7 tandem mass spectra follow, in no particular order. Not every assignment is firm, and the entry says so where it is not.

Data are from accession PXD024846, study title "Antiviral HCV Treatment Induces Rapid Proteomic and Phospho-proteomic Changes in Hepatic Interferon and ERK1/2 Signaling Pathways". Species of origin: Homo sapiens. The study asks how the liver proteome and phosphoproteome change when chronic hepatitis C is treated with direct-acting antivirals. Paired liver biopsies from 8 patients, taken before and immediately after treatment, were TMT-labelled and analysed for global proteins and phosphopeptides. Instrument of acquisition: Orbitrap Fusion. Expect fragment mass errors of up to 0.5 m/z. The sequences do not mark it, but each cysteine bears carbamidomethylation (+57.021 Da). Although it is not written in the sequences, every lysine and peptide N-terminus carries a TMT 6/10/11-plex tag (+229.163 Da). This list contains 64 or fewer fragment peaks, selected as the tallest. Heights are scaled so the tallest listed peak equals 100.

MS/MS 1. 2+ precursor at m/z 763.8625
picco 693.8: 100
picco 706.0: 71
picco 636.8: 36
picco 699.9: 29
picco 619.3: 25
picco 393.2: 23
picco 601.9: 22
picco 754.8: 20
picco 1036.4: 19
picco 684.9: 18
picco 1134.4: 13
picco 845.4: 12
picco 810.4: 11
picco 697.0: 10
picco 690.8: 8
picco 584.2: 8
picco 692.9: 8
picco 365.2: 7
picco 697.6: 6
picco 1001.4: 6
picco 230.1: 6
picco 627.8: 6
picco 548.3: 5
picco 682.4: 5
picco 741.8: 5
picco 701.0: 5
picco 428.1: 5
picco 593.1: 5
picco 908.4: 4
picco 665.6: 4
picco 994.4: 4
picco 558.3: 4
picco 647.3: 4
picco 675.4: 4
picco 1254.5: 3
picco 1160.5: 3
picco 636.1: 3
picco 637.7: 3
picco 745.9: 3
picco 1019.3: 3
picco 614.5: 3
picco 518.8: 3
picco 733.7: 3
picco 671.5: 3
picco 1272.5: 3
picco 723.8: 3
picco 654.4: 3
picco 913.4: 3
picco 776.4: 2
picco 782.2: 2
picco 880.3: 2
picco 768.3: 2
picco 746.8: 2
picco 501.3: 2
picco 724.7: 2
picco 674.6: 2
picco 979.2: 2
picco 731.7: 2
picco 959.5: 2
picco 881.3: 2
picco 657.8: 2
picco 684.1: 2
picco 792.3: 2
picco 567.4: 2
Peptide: YPEPERPSS[Phospho]R (prob. 65%); else YPEPERPS[Phospho]SR (prob. 35%)
From protein: Protein transport protein Sec16A (SEC16A, O15027) | Measured neutral mass: 1525.710 Da
Matched peaks under the best match: b3 = 619.3, b1 = 393.2, parent-18^2+ = 754.8, y9-98 = 1036.4, y9 = 1134.4, b5 = 845.4, y7-98 = 810.4, y5-98 = 584.2, a1 = 365.2, b6 = 1001.4, b9-98^2+ = 627.8, y5 = 682.4, y4-98 = 428.1, y7 = 908.4, b9-98 = 1254.5, y8-18 = 1019.3, y9-98^2+ = 518.8

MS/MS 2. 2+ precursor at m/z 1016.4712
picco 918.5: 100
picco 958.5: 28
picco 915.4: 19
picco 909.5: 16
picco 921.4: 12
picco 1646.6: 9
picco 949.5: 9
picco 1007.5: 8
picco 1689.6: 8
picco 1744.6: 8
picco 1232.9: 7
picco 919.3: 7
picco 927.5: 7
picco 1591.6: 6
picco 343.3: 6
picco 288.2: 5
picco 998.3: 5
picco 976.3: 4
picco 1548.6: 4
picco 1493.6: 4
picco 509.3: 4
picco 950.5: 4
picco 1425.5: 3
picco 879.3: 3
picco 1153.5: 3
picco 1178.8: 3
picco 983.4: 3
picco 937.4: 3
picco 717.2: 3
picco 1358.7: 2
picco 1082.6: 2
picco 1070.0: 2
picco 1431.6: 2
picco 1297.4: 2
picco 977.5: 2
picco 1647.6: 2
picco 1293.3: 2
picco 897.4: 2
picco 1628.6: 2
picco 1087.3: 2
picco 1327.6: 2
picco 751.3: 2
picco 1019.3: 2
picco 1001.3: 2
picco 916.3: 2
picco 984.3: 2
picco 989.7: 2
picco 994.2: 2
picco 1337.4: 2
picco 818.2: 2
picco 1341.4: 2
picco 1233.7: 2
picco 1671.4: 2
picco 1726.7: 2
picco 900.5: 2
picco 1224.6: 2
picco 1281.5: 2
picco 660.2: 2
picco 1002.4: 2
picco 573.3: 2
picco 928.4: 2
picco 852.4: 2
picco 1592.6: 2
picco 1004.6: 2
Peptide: LPS[Phospho]GSGAAS[Phospho]PTGSAVDIR (prob. 90%); else LPSGS[Phospho]GAAS[Phospho]PTGSAVDIR (prob. 5%)
Molecular formula: C76[13C]4H137N22[15N]O34P2 | From protein: Neuroblast differentiation-associated protein AHNAK (AHNAK, Q09666) | Measured neutral mass: 2030.928 Da | Order not fixed by the main ion series: P2-S3, G4-A7, A8-S9, P10-T11, G12-S13, A14-D16, I17-R18
Matched peaks under the best match: y9 = 915.4, b16-98 = 1646.6, parent-18^2+ = 1007.5, y17 = 1689.6, b16 = 1744.6, y17-98 = 1591.6, b1 = 343.3, y2 = 288.2, b3-98 = 509.3, y15 = 1425.5, b7 = 879.3, y11 = 1153.5, y7 = 717.2, a13 = 1431.6, b11-18 = 1297.4, b16-98 13C = 1647.6, y9-18 = 897.4, y15-98 = 1327.6, b9-98 = 1019.3, y9 13C = 916.3, y5 = 573.3, b8-98 = 852.4

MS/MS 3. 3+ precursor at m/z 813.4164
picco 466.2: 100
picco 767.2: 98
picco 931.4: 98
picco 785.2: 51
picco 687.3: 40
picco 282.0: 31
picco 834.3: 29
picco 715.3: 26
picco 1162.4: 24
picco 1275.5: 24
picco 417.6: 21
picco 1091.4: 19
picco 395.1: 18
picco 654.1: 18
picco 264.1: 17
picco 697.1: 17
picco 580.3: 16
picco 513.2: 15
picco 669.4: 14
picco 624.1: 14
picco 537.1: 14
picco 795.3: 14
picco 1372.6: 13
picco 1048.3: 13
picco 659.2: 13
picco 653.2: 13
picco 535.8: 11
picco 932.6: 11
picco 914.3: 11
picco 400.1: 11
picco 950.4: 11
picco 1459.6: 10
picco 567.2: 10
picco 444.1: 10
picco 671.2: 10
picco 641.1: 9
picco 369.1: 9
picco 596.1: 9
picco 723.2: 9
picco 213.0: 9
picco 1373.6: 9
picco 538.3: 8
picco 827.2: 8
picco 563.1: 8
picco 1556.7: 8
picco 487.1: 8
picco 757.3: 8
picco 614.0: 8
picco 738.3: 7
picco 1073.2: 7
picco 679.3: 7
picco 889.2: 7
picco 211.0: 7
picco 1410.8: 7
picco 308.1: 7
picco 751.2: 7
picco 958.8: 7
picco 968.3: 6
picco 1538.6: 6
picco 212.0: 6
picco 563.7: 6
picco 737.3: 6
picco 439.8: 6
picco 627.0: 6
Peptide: S[Phospho]TSSIPPSPLACPPISAPPPR (prob. 50%); else ST[Phospho]SSIPPSPLACPPISAPPPR (prob. 25%); else STS[Phospho]SIPPSPLACPPISAPPPR (prob. 20%)
From protein: Microtubule-associated serine/threonine-protein kinase 3 (MAST3, O60307) | Measured neutral mass: 2437.227 Da
Matched peaks under the best match: y4 = 466.2, b5-18 = 767.2, y9 = 931.4, b5 = 785.2, y13^2+ or b5-98 = 687.3, y8 = 834.3, y11 = 1162.4, y12 = 1275.5, y8^2+ = 417.6, y10 = 1091.4, b4-18 = 654.1, y6 = 624.1, y5 or y10-18^2+ = 537.1, y13 = 1372.6, b8-18 = 1048.3, y9-17 = 914.3, b2-98 = 400.1, y14 = 1459.6, b3-18 = 567.2, y3 or a1 = 369.1, y13 13C = 1373.6, y16^2+ = 827.2, y15 = 1556.7, b3-98 = 487.1, a5 = 757.3, b8-98 = 968.3, y15-18 = 1538.6, y7 = 737.3

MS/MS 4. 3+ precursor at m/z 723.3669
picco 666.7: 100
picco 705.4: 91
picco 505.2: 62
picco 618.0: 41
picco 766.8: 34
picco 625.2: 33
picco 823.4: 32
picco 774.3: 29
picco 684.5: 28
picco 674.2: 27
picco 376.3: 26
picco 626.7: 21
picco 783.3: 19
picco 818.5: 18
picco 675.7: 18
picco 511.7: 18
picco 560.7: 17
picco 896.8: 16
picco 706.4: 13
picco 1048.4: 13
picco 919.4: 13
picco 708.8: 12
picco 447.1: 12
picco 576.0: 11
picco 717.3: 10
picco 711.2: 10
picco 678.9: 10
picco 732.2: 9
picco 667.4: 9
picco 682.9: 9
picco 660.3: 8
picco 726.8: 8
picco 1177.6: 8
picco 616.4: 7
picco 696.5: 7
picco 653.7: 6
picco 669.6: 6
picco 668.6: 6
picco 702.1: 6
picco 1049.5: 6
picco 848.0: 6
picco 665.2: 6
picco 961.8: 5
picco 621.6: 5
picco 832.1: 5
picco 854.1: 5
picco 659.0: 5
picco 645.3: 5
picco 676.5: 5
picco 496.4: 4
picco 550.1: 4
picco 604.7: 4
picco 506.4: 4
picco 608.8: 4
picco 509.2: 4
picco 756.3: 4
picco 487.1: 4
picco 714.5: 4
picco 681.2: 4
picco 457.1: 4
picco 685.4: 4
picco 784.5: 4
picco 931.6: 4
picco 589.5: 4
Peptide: AS[Phospho]SLDAHEETISIEK (prob. 50%); else ASS[Phospho]LDAHEETISIEK (prob. 50%)
From protein: Serine/threonine-protein phosphatase 4 regulatory subunit 1 (PPP4R1, Q8TF05) | Measured neutral mass: 2167.079 Da
Matched peaks under the best match: b10-18^2+ = 666.7, y4 = 705.4, y2 = 505.2, b12-18^2+ = 766.8, b9^2+ = 625.2, b13-18^2+ = 823.4, y10-18^2+ = 684.5, y1 = 376.3, b10-98^2+ = 626.7, b5 = 783.3, y5 = 818.5, b10^2+ = 675.7, b8-98^2+ = 511.7, b8^2+ = 560.7, b14^2+ = 896.8, y4 13C = 706.4, y7 = 1048.4, y6 = 919.4, b7-98^2+ = 447.1, parent-18^3+ = 717.3, b11^2+ = 732.2, b12-98^2+ = 726.8, y8 = 1177.6, y7 13C = 1049.5, b14-98^2+ = 848.0, b7^2+ = 496.4, b6-98 = 756.3, b3-98 = 457.1, b5 13C = 784.5, y8^2+ = 589.5

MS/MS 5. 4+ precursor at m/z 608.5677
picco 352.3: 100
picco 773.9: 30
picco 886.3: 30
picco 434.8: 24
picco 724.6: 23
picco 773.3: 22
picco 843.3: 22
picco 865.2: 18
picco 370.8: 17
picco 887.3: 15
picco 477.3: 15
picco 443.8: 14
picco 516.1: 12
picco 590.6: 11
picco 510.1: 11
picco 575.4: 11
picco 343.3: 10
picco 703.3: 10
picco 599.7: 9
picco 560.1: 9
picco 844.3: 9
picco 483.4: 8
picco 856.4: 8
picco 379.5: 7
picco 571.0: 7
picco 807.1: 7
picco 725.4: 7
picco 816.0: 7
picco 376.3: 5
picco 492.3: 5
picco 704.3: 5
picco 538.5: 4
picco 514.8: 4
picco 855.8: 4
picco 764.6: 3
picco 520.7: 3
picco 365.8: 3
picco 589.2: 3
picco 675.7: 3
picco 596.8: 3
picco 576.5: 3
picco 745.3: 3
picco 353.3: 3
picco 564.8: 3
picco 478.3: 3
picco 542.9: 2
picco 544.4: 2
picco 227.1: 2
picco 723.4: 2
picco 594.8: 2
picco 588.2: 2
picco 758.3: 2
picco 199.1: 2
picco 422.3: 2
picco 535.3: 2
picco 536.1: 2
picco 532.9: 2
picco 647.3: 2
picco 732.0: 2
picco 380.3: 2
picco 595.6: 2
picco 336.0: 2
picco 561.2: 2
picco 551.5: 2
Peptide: ADSGPTQPPLSLS[Phospho]PAPETK (prob. 85%); else ADSGPTQPPLS[Phospho]LSPAPETK (prob. 15%)
Molecular formula: C98[13C]8H174N23[15N]2O37P | From protein: Protein transport protein Sec16A (SEC16A, O15027) | Measured neutral mass: 2430.242 Da | Order not fixed by the main ion series: A1-G4, P5-Q7, P8-A15, P16-E17
Matched peaks under the best match: y4^2+ = 352.3, b7 = 886.3, y12-98^2+ or y11^2+ = 724.6, y12^2+ = 773.3, b15^2+ = 865.2, b7 13C = 887.3, y2 = 477.3, b7^2+ = 443.8, y4 = 703.3, b4 = 560.1, y9-98^2+ = 571.0, b15-98^2+ = 816.0, y1 = 376.3, y4 13C = 704.3, y2 13C = 478.3, b4 13C = 561.2

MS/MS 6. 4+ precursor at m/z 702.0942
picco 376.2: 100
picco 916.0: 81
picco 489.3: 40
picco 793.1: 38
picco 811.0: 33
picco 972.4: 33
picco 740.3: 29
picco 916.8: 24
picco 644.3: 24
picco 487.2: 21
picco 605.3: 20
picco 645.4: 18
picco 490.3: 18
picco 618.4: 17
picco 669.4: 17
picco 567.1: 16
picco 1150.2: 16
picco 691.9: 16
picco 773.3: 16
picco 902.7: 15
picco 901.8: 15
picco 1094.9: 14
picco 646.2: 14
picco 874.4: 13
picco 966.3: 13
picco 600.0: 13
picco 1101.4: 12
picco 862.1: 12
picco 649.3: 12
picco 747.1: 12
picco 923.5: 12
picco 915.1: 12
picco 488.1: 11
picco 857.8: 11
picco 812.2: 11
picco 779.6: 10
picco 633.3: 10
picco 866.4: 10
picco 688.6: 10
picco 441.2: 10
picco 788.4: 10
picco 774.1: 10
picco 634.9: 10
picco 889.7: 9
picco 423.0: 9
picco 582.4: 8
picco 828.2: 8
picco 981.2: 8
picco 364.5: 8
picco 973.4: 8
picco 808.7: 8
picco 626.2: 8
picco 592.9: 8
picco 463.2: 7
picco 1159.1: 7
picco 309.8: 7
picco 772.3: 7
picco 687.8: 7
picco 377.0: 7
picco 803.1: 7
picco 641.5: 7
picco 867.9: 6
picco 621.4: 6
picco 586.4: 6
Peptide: TSLITEEEDSTS[Phospho]EVLDEELK (prob. 40%); else TSLITEEEDS[Phospho]TSEVLDEELK (prob. 35%); else TSLITEEEDST[Phospho]SEVLDEELK (prob. 20%)
From protein: Soluble lamin-associated protein of 75 kDa (FAM169A, Q9Y6X4) | Measured neutral mass: 2804.348 Da
Matched peaks under the best match: y1 = 376.2, b14^2+ = 916.0, y2 = 489.3, b12-18^2+ = 793.1, b15^2+ = 972.4, b4 = 644.3, y2 13C = 490.3, y3 = 618.4, y13^2+ = 901.8, b17^2+ = 1094.9, b6 = 874.4, y14^2+ = 966.3, b15-98^2+ = 923.5, b13^2+ = 866.4, y12-98^2+ = 788.4, b16-98^2+ = 981.2, b18^2+ = 1159.1, y3^2+ = 309.8, y10-98^2+ = 687.8, y1 13C = 377.0

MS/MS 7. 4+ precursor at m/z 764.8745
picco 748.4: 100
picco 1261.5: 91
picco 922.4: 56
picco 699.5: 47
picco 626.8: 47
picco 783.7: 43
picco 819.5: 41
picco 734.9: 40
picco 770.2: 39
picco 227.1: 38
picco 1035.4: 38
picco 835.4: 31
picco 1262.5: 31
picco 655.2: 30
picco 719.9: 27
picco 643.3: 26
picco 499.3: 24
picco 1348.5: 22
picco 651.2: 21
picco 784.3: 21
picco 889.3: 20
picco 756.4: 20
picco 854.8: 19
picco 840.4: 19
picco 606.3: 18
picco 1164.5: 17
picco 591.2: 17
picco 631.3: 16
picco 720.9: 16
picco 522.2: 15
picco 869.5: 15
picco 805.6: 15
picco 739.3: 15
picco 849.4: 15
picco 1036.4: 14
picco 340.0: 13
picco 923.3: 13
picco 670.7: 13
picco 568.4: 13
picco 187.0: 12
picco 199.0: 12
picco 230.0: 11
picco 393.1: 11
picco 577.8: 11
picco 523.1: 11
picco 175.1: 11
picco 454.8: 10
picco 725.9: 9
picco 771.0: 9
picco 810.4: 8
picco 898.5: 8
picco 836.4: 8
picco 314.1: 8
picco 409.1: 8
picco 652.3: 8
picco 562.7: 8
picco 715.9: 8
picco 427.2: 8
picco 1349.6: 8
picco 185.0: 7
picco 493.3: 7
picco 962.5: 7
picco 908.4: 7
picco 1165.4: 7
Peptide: RLS[Phospho]LESEGAGEGAAASPELSALEEAFR (prob. 70%); else RLSLES[Phospho]EGAGEGAAASPELSALEEAFR (prob. 25%)
From protein: Tubulin polymerization-promoting protein (TPPP, O94811) | Measured neutral mass: 3055.469 Da
Matched peaks under the best match: b12^2+ = 748.4, y11 = 1261.5, y8 = 922.4, b12-98^2+ = 699.5, b9^2+ = 626.8, b13^2+ = 783.7, b14^2+ = 819.5, b13-98^2+ = 734.9, b14-98^2+ = 770.2, y9 = 1035.4, y7 = 835.4, y11 13C = 1262.5, b10^2+ = 655.2, b11^2+ = 719.9, b2 = 499.3, y12 = 1348.5, y5 = 651.2, b16-18^2+ = 889.3, b15^2+ = 854.8, b10-98^2+ = 606.3, y10 = 1164.5, b8^2+ = 591.2, y11^2+ = 631.3, y4 = 522.2, b16-98^2+ = 849.4, y9 13C = 1036.4, y8 13C = 923.3, b3-98 = 568.4, y3 = 393.1, b9-98^2+ = 577.8, y1 = 175.1, b5^2+ = 454.8, b5-98 or b14-18^2+ = 810.4, b16^2+ = 898.5, y7 13C = 836.4, y5 13C = 652.3, b7^2+ = 562.7, y12 13C = 1349.6, b18-98^2+ = 962.5, b5 = 908.4, y10 13C = 1165.4